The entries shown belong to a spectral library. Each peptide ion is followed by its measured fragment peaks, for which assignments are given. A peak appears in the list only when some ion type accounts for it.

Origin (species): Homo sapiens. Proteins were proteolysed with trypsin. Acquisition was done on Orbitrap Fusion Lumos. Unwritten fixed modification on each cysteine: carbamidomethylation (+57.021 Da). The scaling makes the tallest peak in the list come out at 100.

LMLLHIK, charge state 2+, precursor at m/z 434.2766
    (754.46 m/z, 48) y6
    (623.42 m/z, 92) y5
    (608.36 m/z, 15) b5
    (580.37 m/z, 8) a5
    (510.34 m/z, 35) y4
    (495.27 m/z, 26) int MLLH
    (477.32 m/z, 19) int LLHI
    (397.26 m/z, 52) y3
    (364.23 m/z, 80) int LLH
    (260.20 m/z, 12) y2
    (245.13 m/z, 25) b2
    (217.14 m/z, 100) a2
    (147.11 m/z, 47) y1
    (130.09 m/z, 23) y1-NH3
    (129.10 m/z, 43) y1-H2O
    (110.07 m/z, 77) Imm-H
    (104.05 m/z, 9) Imm-M
Confidence in the match: 99%

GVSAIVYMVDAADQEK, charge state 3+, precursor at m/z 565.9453
    (1268.58 m/z, 10) y11
    (1169.51 m/z, 33) y10
    (1006.45 m/z, 31) y9
    (875.41 m/z, 51) y8
    (821.42 m/z, 5) b8
    (803.41 m/z, 5) b8-H2O
    (776.34 m/z, 100) y7
    (758.33 m/z, 5) y7-H2O
    (690.38 m/z, 9) b7
    (672.38 m/z, 7) b7-H2O
    (661.31 m/z, 37) y6
    (590.28 m/z, 39) y5
    (560.27 m/z, 9) p-NH3 3+
    (527.32 m/z, 9) b6
    (519.24 m/z, 29) y4
    (428.25 m/z, 13) b5
    (404.21 m/z, 13) y3
    (394.18 m/z, 5) int VYM
    (387.19 m/z, 13) y3-NH3
    (386.20 m/z, 6) y3-H2O
    (373.13 m/z, 7) int DQE
    (371.23 m/z, 14) int VSAI
    (346.14 m/z, 5) int MVD
    (315.16 m/z, 8) b4
    (297.15 m/z, 12) b4-H2O
    (295.11 m/z, 6) int YM
    (276.15 m/z, 7) y2
    (272.16 m/z, 27) int SAI
    (267.12 m/z, 10) int YM-CO
    (263.14 m/z, 9) int VY
    (258.11 m/z, 6) int QE
    (244.13 m/z, 6) b3
    (235.14 m/z, 7) int VY-CO
    (226.12 m/z, 8) b3-H2O
    (215.10 m/z, 8) int VD
    (187.07 m/z, 5) int DA
    (159.07 m/z, 13) int SA
    (157.10 m/z, 16) b2
Confidence in the match: 99%